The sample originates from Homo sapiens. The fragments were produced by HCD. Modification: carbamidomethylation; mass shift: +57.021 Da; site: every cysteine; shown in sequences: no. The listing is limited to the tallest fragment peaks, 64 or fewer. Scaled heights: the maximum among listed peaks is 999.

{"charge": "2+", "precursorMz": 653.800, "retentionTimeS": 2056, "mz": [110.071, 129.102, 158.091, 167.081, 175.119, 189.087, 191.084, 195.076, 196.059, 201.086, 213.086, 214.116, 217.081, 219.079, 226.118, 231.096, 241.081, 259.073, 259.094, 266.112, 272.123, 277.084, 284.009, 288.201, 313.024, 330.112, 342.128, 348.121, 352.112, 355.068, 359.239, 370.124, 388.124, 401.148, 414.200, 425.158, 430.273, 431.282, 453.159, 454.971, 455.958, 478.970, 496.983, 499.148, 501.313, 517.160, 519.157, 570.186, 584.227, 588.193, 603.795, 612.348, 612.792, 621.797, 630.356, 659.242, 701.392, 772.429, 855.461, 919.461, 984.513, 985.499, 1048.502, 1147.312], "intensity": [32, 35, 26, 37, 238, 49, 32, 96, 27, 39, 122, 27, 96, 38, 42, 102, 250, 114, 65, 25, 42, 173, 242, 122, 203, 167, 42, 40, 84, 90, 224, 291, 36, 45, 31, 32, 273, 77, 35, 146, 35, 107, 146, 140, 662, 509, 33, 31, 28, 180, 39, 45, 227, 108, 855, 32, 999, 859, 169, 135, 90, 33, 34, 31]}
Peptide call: EEEM(ox)AAEAAALR
P(correct): 99%
Modified residues: oxidation on M4; Formula: C52H87N15O22S; Intensity explained: 73%; Backbone bonds with an ion: 10 of 11; Source protein: Bis(5'-adenosyl)-triphosphatase (FHIT, P49789); Neutral mass: 1305.585 Da
Matched peaks:
y1-NH3: 158.091
y1: 175.119
int. M(ox)A-CO: 191.084
int. AE: 201.086
int. M(ox)A: 219.079
a2: 231.096
b2-H2O: 241.081
int. EM(ox)-H2O: 259.073
b2: 259.094
int. AAE: 272.123
int. EM(ox): 277.084
y2: 288.201
int. EM(ox)A-H2O: 330.112
int. EM(ox)A: 348.121
y3: 359.239
b3-H2O: 370.124
y4: 430.273
y5: 501.313
b4-H2O: 517.160
b5-H2O: 588.193
y6-H2O: 612.348
p-CH4SO 2+: 621.797
y6: 630.356
y7: 701.392
y8: 772.429
y9-CH4SO: 855.461
y9: 919.461
y10-CH4SO: 984.513
y10: 1048.502